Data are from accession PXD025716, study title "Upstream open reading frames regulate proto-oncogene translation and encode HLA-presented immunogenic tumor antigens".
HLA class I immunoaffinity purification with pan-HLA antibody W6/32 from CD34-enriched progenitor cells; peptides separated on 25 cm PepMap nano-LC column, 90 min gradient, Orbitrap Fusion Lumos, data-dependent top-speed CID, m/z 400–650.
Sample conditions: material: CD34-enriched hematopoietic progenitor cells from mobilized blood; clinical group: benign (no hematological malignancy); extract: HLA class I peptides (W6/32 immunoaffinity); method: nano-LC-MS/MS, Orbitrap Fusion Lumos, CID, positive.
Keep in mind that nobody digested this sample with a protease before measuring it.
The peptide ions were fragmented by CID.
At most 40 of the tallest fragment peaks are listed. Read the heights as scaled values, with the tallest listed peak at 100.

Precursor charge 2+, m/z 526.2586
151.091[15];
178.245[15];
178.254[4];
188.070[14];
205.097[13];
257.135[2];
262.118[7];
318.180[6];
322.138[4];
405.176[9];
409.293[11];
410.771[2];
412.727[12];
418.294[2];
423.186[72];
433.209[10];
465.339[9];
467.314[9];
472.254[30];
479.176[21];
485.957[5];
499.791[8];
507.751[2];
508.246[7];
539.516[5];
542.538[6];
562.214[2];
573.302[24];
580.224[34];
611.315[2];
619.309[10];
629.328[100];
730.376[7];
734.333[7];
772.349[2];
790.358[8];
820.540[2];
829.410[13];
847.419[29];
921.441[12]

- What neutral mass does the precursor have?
  It is 1050.503 Da, since (m/z − 1.00728) × 2 gives that value.

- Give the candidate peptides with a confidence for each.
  {"SYATPVDLW": "firm, 99%"}

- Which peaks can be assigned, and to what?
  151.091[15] n/a;
178.245[15] n/a;
178.254[4] n/a;
188.070[14] n/a;
205.097[13] y(1);
257.135[2] n/a;
262.118[7] n/a;
318.180[6] y(2);
322.138[4] b(3);
405.176[9] b(4)-H2O;
409.293[11] n/a;
410.771[2] n/a;
412.727[12] n/a;
418.294[2] n/a;
423.186[72] b(4);
433.209[10] y(3);
465.339[9] n/a;
467.314[9] n/a;
472.254[30] n/a;
479.176[21] n/a;
485.957[5] n/a;
499.791[8] n/a;
507.751[2] n/a;
508.246[7] n/a;
539.516[5] n/a;
542.538[6] n/a;
562.214[2] n/a;
573.302[24] n/a;
580.224[34] n/a;
611.315[2] y(5)-H2O;
619.309[10] b(6);
629.328[100] y(5);
730.376[7] y(6);
734.333[7] b(7);
772.349[2] n/a;
790.358[8] n/a;
820.540[2] n/a;
829.410[13] b(8)-H2O;
847.419[29] b(8);
921.441[12] n/a